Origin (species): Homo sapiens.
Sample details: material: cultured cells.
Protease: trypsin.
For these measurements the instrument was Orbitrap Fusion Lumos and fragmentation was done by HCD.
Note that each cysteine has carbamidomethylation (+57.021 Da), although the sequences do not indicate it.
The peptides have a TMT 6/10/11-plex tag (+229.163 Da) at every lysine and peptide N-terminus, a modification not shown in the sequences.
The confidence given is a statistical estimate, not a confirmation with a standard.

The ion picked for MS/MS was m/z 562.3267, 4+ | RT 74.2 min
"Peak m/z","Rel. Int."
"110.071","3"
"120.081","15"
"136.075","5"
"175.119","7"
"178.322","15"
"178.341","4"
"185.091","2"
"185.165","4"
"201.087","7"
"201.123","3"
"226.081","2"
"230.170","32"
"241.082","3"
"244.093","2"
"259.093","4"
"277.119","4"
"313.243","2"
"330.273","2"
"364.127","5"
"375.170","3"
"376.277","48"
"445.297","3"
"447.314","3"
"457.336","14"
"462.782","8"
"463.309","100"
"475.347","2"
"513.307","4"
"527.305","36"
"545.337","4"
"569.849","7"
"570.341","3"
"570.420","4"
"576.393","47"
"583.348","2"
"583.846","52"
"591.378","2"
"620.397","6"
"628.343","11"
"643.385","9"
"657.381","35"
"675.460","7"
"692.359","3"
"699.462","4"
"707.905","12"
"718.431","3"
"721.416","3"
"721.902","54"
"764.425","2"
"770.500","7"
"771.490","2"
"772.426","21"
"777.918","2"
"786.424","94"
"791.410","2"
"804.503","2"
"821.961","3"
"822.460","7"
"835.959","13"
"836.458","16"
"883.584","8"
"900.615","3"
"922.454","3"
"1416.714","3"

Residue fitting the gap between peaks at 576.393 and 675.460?
The difference is 99.067, which corresponds to valine (V), residue mass 99.068.

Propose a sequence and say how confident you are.
SYSKELFEEVISK
Confidence: 0.99
Other contenders: -

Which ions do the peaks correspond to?
120.081 imm F, 136.075 imm Y, 201.123 int. IS, 230.170 intact tag, 241.082 int. EE-H2O, 259.093 int. EE, 277.119 int. FE, 376.277 y1, 445.297 y2-H2O, 462.782 b4^2, 463.309 y2, 527.305 b5^2, 576.393 y3, 583.846 b6^2, 657.381 b7^2, 675.460 y4, 721.902 b8^2, 777.918 b9-NH3^2, 786.424 b9^2, 804.503 y5, 835.959 b10^2, 836.458 b10^2 isotope